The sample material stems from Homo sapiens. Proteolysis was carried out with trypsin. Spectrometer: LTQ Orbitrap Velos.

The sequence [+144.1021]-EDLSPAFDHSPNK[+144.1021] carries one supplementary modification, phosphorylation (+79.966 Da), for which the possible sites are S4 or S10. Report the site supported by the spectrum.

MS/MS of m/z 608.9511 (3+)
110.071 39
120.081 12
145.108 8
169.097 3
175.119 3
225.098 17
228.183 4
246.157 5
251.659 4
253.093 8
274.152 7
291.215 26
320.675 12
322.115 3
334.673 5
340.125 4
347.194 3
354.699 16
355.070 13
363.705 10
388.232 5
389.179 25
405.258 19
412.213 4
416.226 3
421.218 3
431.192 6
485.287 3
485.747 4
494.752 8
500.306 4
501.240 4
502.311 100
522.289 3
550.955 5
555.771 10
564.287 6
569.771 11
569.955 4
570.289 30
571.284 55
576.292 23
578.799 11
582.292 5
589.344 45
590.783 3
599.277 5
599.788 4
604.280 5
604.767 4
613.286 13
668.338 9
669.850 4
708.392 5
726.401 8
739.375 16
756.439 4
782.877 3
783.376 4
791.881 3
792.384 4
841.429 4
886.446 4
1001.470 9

Take y5^2+ at 363.705, y9^2+ at 578.799 and y4 at 589.344: this evidence fits S4 and not S10. So it is S4: [+144.1021]-EDLS[+79.9663]PAFDHSPNK[+144.1021].

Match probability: 99%
Labelled peaks: 110.07 -> immonium H | 120.08 -> immonium F | 145.11 -> tag ion | 169.10 -> internal-PA | 225.10 -> internal-HS | 246.16 -> a1 | 251.66 -> y3^2+ | 253.09 -> internal-DH | 274.15 -> b1 | 291.22 -> y1 | 322.12 -> internal-DHS-H2O | 340.13 -> internal-DHS | 354.70 -> y5-H2O^2+ | 363.71 -> y5^2+ | 388.23 -> y2-NH3 | 389.18 -> b2 | 405.26 -> y2 | 412.21 -> y6-H2O^2+ | 421.22 -> y6^2+ | 431.19 -> internal-PAFD | 485.29 -> y3-NH3 | 485.75 -> y7-H2O^2+ | 494.75 -> y7^2+ | 502.31 -> y3 | 569.77 -> b9-H3PO4^2+ | 570.29 -> y9-NH3^2+ | 571.28 -> b4-H3PO4 | 576.29 -> prec-H3PO4^3+ | 578.80 -> y9^2+ | 589.34 -> y4 | 613.29 -> b10-H3PO4^2+ | 668.34 -> b5-H3PO4 | 669.85 -> y11-H3PO4^2+ | 708.39 -> y5-H2O | 726.40 -> y5 | 739.38 -> b6-H3PO4 | 841.43 -> y6 | 886.45 -> b7-H3PO4 | 1001.47 -> b8-H3PO4